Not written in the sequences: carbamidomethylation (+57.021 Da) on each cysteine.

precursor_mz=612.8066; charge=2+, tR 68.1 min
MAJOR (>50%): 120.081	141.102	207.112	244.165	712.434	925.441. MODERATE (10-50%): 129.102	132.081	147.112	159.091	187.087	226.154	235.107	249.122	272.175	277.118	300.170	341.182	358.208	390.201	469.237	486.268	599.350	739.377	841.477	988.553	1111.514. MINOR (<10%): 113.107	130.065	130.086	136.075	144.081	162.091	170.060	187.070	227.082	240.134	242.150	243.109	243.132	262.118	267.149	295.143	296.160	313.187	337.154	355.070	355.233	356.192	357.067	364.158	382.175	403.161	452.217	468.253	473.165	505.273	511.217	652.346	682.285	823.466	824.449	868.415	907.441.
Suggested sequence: LWGESFFNPK
Match confidence: confident
Modifications: none; Chemical formula: C60H81N13O15; Calculated mass: 1223.5975 Da; Bond coverage: 9 of 9; Source protein: Translation elongation factor 2 isoform X1 (409167, A0A7M7IFF9); Species: Apis mellifera; Precursor neutral mass: 1223.599 Da; Residues the ladder does not order: none
Labelled peaks: 120.081 (imm F), 129.102 (y1-H2O), 130.086 (y1-NH3), 147.112 (y1), 159.091 (imm W), 187.070 (int. GE), 226.154 (y2-H2O), 244.165 (y2), 262.118 (int. FN), 267.149 (int. FF-CO), 272.175 (a2), 295.143 (int. FF), 300.170 (b2), 341.182 (y3-NH3), 358.208 (y3), 505.273 (y4), 652.346 (y5), 739.377 (y6), 868.415 (y7), 925.441 (y8), 1111.514 (y9)
Probable second peptide in the scan: SFFELLQNPK (2+), giving 235.107 (b2), 382.175 (b3), 486.268 (y4), 511.217 (b4), 599.350 (y5), 712.434 (y6), 841.477 (y7)

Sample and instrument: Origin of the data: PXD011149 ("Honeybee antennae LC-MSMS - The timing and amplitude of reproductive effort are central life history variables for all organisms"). The sample under study is from Apis mellifera. The protein sample was treated with trypsin for digestion. Instrument: Q Exactive.